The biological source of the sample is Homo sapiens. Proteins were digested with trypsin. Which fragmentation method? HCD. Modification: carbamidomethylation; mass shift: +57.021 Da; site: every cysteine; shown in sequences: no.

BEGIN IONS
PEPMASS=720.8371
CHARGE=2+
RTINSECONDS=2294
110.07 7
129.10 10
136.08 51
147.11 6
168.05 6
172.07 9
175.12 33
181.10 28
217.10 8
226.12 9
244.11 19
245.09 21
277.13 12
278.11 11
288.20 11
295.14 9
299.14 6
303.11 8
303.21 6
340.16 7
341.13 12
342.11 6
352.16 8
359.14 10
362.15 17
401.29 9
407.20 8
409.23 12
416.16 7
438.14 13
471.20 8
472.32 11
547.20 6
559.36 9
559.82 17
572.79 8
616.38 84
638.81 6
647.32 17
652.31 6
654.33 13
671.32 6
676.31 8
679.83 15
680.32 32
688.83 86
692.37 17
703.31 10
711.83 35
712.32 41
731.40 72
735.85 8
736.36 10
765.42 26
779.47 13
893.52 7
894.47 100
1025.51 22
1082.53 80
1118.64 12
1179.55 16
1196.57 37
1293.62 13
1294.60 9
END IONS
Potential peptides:
- M[Oxidation]PNGMYDGSALIR (99%)
PTMs: oxidation on M1
Elemental formula: C60H97N17O20S2
Mass error: +4.1 ppm
From protein: Chromodomain-helicase-DNA-binding protein 4 (CHD4, Q14839)
Residues: 1035-1047
Observed mass: 1439.660 Da
Residues whose order the peaks leave open: none
Peaks accounted for: 136.08 Imm-Y | 172.07 int. NG | 175.12 y1 | 181.10 b2-CH4SO | 217.10 a2 | 245.09 b2 | 288.20 y2 | 295.14 b3-CH4SO | 303.11 int. NGM | 341.13 b3-H2O | 342.11 b3-NH3 | 352.16 b4-CH4SO | 359.14 b3 | 401.29 y3 | 416.16 b4 | 472.32 y4 | 547.20 b5 | 559.36 y5 | 616.38 y6 | 647.32 y12++ | 688.83 precursor-CH4SO++ | 711.83 precursor-H2O++ | 712.32 precursor-NH3++ | 731.40 y7 | 894.47 y8 | 1025.51 y9 | 1082.53 y10 | 1179.55 y11-NH3 | 1196.57 y11 | 1293.62 y12